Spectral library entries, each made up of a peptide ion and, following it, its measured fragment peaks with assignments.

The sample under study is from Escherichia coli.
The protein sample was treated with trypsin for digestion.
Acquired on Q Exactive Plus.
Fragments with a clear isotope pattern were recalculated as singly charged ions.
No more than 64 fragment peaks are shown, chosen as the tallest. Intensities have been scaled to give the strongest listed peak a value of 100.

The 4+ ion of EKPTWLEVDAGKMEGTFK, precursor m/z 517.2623
102.055 9 a1
103.039 28
120.081 8 imm(F)
129.102 49 y1-H2O
130.065 15
130.086 5 y1-NH3
133.086 20
143.118 16
147.065 2
147.113 12 y1
159.078 3 int. GT
159.092 23 imm(W)
171.113 3 int. PT-CO
177.112 8
183.113 12
186.124 9 int. GK
187.071 4 int. DA
187.086 5
199.107 5 int. PT
201.123 14 int. EV-CO
211.107 3 int. EV-H2O
215.102 5 int. VD
215.139 7 int. LE-CO
229.117 3 int. EV
240.134 9 b2-H2O
243.133 9 int. LE
294.180 6 y2
312.661 3 b5-H2O 2+
355.205 5
367.177 4 int. PTW-H2O
384.114 2
385.189 6 int. PTW
438.234 4 b4-H2O
444.226 6
452.251 9 y4
484.748 39 y9 2+
485.237 10
498.271 2 int. PTWL
572.828 2
581.293 10 y5
582.790 4 y11-H2O 2+
596.002 5
596.318 9
596.325 3
624.312 26 b5-H2O
627.313 5 int. PTWLE
633.355 4
642.324 15 b5
712.334 19 y6
712.861 10 y13 2+
713.348 14
737.401 8 b6-H2O
779.922 2
840.423 4 y7
866.435 6 b7-H2O
884.447 8 b7
897.446 31 y8
968.480 8 y9
1065.493 7 y10-H2O
1083.513 100 y10
1182.582 65 y11
1293.613 46 y12-H2O
1311.623 67 y12
1657.890 8
Est. probability: 99%

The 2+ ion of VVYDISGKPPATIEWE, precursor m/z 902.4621
100.671 6
100.899 7
101.804 7
117.170 6
130.065 11
136.076 47 imm(Y)
148.060 17 y1
152.057 19
158.560 21
159.092 77 imm(W)
171.149 44 a2
175.119 12
187.144 7
194.793 8
199.144 53 b2
215.139 16
216.856 8
237.124 40
237.335 8
247.108 36
265.118 31
265.849 7
279.095 8
298.120 8
317.113 48
334.140 90 y2
360.192 36
361.218 11
415.487 7
432.259 23
476.781 7
477.236 39 b4
484.371 8
491.249 13 int. VYDI
533.504 9
590.307 10
634.267 13
713.253 9
774.398 13
862.464 9 b8
881.462 9
942.455 82 y8
943.445 18
966.557 7
1063.366 41
1109.570 12 y10-H2O
1127.579 33 y10
1164.415 66
1214.588 62 y11
1224.661 9
1324.436 100
1425.510 73
1426.482 34
1442.717 9 y13
1470.788 15 b14
1471.764 54
1538.586 26
1771.529 9
Est. probability: 99%